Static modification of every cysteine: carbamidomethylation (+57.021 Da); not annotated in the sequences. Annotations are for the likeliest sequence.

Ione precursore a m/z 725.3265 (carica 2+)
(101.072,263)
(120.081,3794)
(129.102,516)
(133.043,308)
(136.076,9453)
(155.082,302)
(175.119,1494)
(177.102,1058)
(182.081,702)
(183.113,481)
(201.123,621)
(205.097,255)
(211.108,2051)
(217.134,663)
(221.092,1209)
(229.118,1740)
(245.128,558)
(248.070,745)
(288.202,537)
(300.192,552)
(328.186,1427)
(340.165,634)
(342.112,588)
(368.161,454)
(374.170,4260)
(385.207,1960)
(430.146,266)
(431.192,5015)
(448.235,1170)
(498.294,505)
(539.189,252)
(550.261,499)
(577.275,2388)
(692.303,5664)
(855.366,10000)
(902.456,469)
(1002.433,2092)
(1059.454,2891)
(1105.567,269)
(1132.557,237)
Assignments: 175.12 y1 | 288.20 y2 | 448.24 y3 | 577.28 y4 | 692.30 y5 | 855.37 y6 | 1059.45 y8 | 211.11 b2-NH3 | 374.17 b3-NH3 | 431.19 b4-NH3 | 101.07 a1 | 177.10 int GF-CO | 205.10 int GF | 221.09 int YG | 368.16 int YGF | 120.08 Imm-F | 133.04 Imm-C(cam) | 136.08 Imm-Y
Putative peptide: QVYGFYDECLR (99%)
PTMs: only the fixed ones; Error: -0.7 ppm; Explained intensity: 76%; Backbone bonds with an ion: 7 of 10; Precursor neutral mass: 1448.638 Da; Residues the ladder does not order: Q1-Y3, G4-F5

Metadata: The sample derives from Homo sapiens. Fragmentation mode: HCD.